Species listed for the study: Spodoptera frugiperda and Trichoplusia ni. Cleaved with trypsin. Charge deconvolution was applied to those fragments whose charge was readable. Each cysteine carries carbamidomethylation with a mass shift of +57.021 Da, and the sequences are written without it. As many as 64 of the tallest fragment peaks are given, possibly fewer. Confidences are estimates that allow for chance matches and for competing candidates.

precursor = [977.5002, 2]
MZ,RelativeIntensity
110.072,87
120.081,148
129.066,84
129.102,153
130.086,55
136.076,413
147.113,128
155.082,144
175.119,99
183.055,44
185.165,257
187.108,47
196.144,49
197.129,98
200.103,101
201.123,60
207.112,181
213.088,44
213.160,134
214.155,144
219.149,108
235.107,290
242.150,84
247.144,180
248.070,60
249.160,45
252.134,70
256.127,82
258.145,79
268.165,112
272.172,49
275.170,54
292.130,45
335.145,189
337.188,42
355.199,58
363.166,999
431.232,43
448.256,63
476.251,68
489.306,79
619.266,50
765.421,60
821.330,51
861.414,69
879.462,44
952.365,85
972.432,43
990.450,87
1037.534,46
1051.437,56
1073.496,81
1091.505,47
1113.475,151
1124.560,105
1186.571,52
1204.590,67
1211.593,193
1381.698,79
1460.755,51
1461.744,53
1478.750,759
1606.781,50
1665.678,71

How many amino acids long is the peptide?
The peptide has 18 residues.

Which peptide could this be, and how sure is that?
YAQIPGLSSGTNFETLQK
Certainty: almost certain, 99%

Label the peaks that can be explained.
y1 at 147.113; y2 at 275.170; y4 at 489.306; y6 at 765.421; y7 at 879.462; y9 at 1037.534; y10 at 1124.560; y11 at 1211.593; y13 at 1381.698; y14 at 1478.750; b2 at 235.107; b3 at 363.166; b4 at 476.251; y1-H2O at 129.102; y1-NH3 at 130.086; y2-NH3 at 258.145; a2 at 207.112; a4 at 448.256; PG internal at 155.082; AQ internal at 200.103; LS internal at 201.123; QI-CO internal at 214.155; QI internal at 242.150; IPG internal at 268.165; PGLS internal at 355.199; imm F at 120.081; imm Y at 136.076

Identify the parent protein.
Uncharacterized protein LOC118281272 isoform X11 (LOC118281272, A0A9R0EZA8, Spodoptera frugiperda), residues 278 to 295 (other genes whose proteins hold it: 1).